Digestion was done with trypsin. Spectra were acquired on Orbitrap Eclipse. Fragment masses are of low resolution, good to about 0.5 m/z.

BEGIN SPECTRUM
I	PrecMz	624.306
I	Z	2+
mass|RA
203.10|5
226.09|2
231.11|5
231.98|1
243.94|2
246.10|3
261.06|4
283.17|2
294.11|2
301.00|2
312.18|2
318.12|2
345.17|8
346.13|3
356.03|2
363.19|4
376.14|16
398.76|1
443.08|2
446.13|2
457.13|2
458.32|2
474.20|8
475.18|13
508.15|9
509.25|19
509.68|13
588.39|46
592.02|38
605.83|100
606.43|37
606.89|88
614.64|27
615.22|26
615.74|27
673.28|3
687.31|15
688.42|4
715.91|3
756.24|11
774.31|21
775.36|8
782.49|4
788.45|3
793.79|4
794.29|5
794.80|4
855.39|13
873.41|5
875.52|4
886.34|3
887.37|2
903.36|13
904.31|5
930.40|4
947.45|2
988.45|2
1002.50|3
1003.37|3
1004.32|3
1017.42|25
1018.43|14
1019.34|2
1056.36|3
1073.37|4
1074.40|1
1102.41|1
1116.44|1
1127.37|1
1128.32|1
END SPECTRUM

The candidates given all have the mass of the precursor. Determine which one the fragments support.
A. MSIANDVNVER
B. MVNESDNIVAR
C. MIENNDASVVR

Select B (MVNESDNIVAR). The counts of b and y ions that match are 3 for A, 13 for B and 5 for C.

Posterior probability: 0.99
Peak labels: precursor-H2O 2+ at 615.22; y(9) at 1017.42; y(7) at 774.31; y(9) 2+ at 509.25; y(6) at 687.31; y(9) isotope at 1018.43; y(8) or b(8) at 903.36; y(7) isotope at 775.36; b(4) at 474.20; a(2) at 203.10; b(2) at 231.11; b(10) at 1073.37; y(6) isotope at 688.42; b(10)-NH3 at 1056.36; b(9) at 1002.50; y(2) at 246.10; b(4)-NH3 at 457.13; a(4) at 446.13; b(10) isotope at 1074.40